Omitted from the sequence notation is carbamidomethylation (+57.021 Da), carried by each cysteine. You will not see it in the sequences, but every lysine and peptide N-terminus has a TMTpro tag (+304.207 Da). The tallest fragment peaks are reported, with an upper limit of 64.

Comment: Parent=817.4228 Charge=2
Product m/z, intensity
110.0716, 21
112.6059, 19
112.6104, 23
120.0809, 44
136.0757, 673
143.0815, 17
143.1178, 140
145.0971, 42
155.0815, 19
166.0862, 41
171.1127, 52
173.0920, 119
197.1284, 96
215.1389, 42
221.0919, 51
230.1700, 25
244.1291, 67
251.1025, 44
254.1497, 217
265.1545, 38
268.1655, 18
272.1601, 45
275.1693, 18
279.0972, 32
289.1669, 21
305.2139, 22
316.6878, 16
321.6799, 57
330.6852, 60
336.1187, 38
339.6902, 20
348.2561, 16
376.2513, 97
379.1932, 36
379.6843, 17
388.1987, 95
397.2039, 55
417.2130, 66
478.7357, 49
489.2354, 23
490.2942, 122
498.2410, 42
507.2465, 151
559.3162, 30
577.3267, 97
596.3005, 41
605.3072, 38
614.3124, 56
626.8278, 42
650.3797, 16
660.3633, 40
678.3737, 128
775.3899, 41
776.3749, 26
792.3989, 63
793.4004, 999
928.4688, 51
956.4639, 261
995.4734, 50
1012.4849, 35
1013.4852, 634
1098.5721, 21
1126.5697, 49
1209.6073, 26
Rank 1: ANSTDYGLTAAVF - 99%
Modified residues: only the fixed ones | Formula: C67[13C]7H113N15[15N]2O24 | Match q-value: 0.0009 | Protein: Retinaldehyde dehydrogenase 3 (ALDH1A3, P47895) | Organism: Homo sapiens | Neutral mass: 1632.831 Da | Residues the ladder does not order: T9-A11
Labelled peaks: imm(F) at 120.0809, imm(Y) at 136.0757, int(AA) at 143.0815, int(GL-CO) at 143.1178, int(TA-CO) at 145.0971, int(TA-H2O) at 155.0815, y1 at 166.0862, int(GL) at 171.1127, int(TA) at 173.0920, int(LT-H2O) at 197.1284, int(LT) at 215.1389, int(YG) at 221.0919, int(TAA) at 244.1291, int(DY-CO) at 251.1025, int(GLT-H2O) at 254.1497, y2 at 265.1545, int(GLT) at 272.1601, int(DY) at 279.0972, cleaved tag at 305.2139, int(DYG) at 336.1187, a1 at 348.2561, b1 at 376.2513, b2 at 490.2942, b3-H2O at 559.3162, b3 at 577.3267, a4 at 650.3797, b4-H2O at 660.3633, b4 at 678.3737, b5-H2O at 775.3899, b5-NH3 at 776.3749, b5 at 793.4004, a6 at 928.4688, b6 at 956.4639, b7-H2O at 995.4734, b7 at 1013.4852, a8 at 1098.5721, b8 at 1126.5697, b9-H2O at 1209.6073

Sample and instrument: The origin of the sample is Homo sapiens. Recorded for this sample: strain: PC3; fraction: 8. Proteolytic enzyme: trypsin. The measurements used Q Exactive as the mass spectrometer and HCD for fragmentation.